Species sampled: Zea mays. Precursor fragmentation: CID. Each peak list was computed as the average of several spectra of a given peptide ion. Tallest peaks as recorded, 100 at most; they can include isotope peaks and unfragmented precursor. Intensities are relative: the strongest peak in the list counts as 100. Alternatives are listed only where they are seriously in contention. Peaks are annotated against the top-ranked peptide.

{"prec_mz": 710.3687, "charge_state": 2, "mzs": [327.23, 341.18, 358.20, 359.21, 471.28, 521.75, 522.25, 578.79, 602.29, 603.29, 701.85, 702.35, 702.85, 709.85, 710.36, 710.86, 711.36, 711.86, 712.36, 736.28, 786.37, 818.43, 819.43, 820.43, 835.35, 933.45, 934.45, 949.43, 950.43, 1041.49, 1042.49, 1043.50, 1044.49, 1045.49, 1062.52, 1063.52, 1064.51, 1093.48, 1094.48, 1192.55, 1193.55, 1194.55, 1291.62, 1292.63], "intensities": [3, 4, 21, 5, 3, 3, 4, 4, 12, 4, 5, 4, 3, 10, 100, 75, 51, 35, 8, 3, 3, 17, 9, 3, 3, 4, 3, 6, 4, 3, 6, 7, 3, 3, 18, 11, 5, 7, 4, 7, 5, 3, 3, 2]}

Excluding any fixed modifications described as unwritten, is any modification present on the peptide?
Yes, specifically carbamidomethylation on C4.

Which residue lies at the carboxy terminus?
Lysine, i.e. K.

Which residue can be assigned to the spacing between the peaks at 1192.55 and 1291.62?
Observed 99.07, residue mass 99.07, matched to valine (V).

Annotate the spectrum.
y3+ +PNK = 358.20, y4+ +L = 471.28, y7+ +PSY = 818.43, y8+ +D = 933.45, y9+ +C[Carbamidomethyl] = 1093.48, y10+ +V = 1192.55, y11+ +V = 1291.62, b3+ +KVV = 327.23, b5+ +C[Carbamidomethyl]D = 602.29, b7+ +PS = 786.37, b8+ +Y = 949.43, b9+ +L = 1062.52, y3-NH3+ = 341.18, precursor-NH3++ = 701.85, precursor++ = 710.36, y3+ M+1 = 359.21, b5+ M+1 = 603.29, precursor-NH3++ M+1 = 702.35, precursor-NH3++ M+2 = 702.85, precursor++ M+1 = 710.86, precursor++ M+2 = 711.36, precursor++ M+3 = 711.86, y7+ M+1 = 819.43, y7+ M+2 = 820.43, y8+ M+1 = 934.45, b8+ M+1 = 950.43, b9+ M+1 = 1063.52, b9+ M+2 = 1064.51, y9+ M+1 = 1094.48, y10+ M+1 = 1193.55, y10+ M+2 = 1194.55, y11+ M+1 = 1292.63

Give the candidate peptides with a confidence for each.
1. KVVC[Carbamidomethyl]DPSYLPNK	99%

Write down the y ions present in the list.
y3, y4, y7, y8, y9, y10 and y11.